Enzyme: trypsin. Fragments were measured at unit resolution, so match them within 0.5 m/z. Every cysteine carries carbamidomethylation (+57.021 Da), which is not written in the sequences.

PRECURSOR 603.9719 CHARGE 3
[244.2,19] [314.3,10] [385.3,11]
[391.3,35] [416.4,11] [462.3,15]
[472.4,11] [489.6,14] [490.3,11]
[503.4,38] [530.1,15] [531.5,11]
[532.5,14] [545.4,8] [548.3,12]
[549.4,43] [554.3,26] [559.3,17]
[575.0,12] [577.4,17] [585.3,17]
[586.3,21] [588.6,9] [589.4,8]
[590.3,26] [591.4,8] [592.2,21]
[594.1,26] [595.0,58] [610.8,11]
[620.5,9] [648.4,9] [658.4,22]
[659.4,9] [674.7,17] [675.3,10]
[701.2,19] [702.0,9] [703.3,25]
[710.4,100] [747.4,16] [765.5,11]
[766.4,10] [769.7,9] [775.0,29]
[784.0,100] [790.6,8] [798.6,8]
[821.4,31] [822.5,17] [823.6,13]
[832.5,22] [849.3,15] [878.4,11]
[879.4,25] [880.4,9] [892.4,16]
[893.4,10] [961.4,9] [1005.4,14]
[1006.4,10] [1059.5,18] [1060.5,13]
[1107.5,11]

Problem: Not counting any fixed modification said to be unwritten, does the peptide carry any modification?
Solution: No reportable modification.

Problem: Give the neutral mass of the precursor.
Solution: It is 1808.894 Da, since (m/z − 1.00728) × 3 gives that value.

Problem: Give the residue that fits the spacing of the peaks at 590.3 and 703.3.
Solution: With a residue mass of 113.1, leucine or isoleucine (L/I) matches the gap of 113.0.

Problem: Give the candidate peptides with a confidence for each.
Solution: RLDEYTAEEIQAFPK (99%)

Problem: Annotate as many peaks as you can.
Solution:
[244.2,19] [y(2)] [314.3,10] [unassigned] [385.3,11] [b(3)]
[391.3,35] [y(3)] [416.4,11] [unassigned] [462.3,15] [y(4)]
[472.4,11] [unassigned] [489.6,14] [unassigned] [490.3,11] [unassigned]
[503.4,38] [unassigned] [530.1,15] [unassigned] [531.5,11] [unassigned]
[532.5,14] [unassigned] [545.4,8] [b(9)-H2O++] [548.3,12] [unassigned]
[549.4,43] [unassigned] [554.3,26] [b(9)++] [559.3,17] [unassigned]
[575.0,12] [unassigned] [577.4,17] [unassigned] [585.3,17] [unassigned]
[586.3,21] [unassigned] [588.6,9] [unassigned] [589.4,8] [unassigned]
[590.3,26] [y(5)] [591.4,8] [y(5) M+1] [592.2,21] [unassigned]
[594.1,26] [unassigned] [595.0,58] [unassigned] [610.8,11] [b(10)++]
[620.5,9] [unassigned] [648.4,9] [unassigned] [658.4,22] [unassigned]
[659.4,9] [unassigned] [674.7,17] [unassigned] [675.3,10] [unassigned]
[701.2,19] [unassigned] [702.0,9] [unassigned] [703.3,25] [y(6)]
[710.4,100] [b(12)++] [747.4,16] [unassigned] [765.5,11] [unassigned]
[766.4,10] [unassigned] [769.7,9] [unassigned] [775.0,29] [b(13)-H2O++]
[784.0,100] [b(13)++] [790.6,8] [unassigned] [798.6,8] [unassigned]
[821.4,31] [unassigned] [822.5,17] [unassigned] [823.6,13] [unassigned]
[832.5,22] [y(7) or b(14)++] [849.3,15] [b(7)] [878.4,11] [unassigned]
[879.4,25] [unassigned] [880.4,9] [unassigned] [892.4,16] [unassigned]
[893.4,10] [unassigned] [961.4,9] [y(8) or b(8)-NH3] [1005.4,14] [unassigned]
[1006.4,10] [unassigned] [1059.5,18] [unassigned] [1060.5,13] [unassigned]
[1107.5,11] [b(9)]